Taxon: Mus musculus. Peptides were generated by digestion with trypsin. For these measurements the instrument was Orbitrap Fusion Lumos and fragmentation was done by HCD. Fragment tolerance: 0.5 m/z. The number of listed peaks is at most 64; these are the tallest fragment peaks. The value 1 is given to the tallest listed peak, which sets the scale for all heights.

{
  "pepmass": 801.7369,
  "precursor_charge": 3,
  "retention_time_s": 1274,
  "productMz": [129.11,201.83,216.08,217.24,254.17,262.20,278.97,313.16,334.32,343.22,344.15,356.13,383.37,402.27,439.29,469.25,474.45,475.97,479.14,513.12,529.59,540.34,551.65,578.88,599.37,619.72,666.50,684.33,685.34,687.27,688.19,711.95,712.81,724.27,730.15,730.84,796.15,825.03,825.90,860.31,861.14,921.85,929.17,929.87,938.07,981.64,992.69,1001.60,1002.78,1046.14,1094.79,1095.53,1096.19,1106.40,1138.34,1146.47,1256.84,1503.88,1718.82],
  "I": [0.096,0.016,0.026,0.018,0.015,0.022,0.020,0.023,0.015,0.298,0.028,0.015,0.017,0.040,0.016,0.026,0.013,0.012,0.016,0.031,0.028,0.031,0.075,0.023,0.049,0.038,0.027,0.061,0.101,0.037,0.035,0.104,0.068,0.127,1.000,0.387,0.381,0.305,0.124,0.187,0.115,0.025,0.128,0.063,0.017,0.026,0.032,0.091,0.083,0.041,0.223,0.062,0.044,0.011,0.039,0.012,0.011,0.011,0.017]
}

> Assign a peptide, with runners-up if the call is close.
SKPSFHAPEPKPHYDPADRAR (prob. 99%)

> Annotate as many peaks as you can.
402.27 (y3), 685.34 (y6), 599.37 (y10²⁺), 825.03 (y14²⁺), 929.17 (y16²⁺), 619.72 (y16³⁺), 1046.14 (y18²⁺), 1094.79 (y19²⁺), 730.15 (y19³⁺), 216.08 (b2), 313.16 (b3), 684.33 (b6), 981.64 (b9), 1718.82 (b15), 1001.60 (b18²⁺), 724.27 (y19-H2O³⁺), 666.50 (b6-H2O), 992.69 (b18-H2O²⁺), 711.95 (y12²⁺ or b13-H2O²⁺), 860.31 (y15²⁺ or b15²⁺), 796.15 (p-H2O³⁺)